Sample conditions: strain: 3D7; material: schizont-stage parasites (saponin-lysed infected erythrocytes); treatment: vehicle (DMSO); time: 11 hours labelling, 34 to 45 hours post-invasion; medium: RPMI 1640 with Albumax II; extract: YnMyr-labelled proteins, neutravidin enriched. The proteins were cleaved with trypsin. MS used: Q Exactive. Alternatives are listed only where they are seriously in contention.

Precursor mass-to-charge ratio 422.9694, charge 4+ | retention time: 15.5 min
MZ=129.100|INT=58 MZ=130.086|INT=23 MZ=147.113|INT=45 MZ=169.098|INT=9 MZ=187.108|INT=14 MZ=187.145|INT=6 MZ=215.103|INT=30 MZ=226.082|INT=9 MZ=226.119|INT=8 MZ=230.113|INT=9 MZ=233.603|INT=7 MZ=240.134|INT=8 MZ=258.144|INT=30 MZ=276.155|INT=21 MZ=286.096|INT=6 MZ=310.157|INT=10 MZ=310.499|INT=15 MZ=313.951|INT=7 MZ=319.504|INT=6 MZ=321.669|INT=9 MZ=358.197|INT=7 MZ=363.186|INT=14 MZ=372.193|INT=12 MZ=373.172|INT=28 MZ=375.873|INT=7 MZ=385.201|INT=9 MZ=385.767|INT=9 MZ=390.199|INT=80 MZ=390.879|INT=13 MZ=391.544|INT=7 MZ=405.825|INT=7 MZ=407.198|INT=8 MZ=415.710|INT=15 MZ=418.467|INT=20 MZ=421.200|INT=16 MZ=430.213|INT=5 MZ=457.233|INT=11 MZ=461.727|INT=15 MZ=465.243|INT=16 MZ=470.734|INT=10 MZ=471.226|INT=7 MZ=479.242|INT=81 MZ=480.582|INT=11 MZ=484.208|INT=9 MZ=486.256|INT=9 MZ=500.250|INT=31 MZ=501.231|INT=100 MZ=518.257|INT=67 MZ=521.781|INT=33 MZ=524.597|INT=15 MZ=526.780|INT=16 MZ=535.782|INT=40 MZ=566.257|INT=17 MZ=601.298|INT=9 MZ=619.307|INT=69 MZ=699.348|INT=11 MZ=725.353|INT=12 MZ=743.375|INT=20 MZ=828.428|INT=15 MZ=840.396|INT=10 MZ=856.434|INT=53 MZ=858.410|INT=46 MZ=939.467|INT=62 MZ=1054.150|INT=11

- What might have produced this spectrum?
  1) VDKNRNETLTQNEK, probability 99%

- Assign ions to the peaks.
  501.231 -> y4-NH3, 479.242 -> b8++, 390.199 -> y3, 619.307 -> y5, 518.257 -> y4, 939.467 -> b8-H2O, 856.434 -> b7, 147.113 -> y1, 535.782 -> b9++, 500.250 -> y4-H2O, 258.144 -> y2-H2O, 215.103 -> b2, 373.172 -> y3-NH3, 130.086 -> y1-NH3, 276.155 -> y2, 418.467 -> precursor-H2O++++, 526.780 -> b9-H2O++, 828.428 -> a7, 187.108 -> a2, 310.157 -> y5++, 601.298 -> y5-H2O, 230.113 -> internal TQ

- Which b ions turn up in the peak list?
  b2, b7, b8 and b9.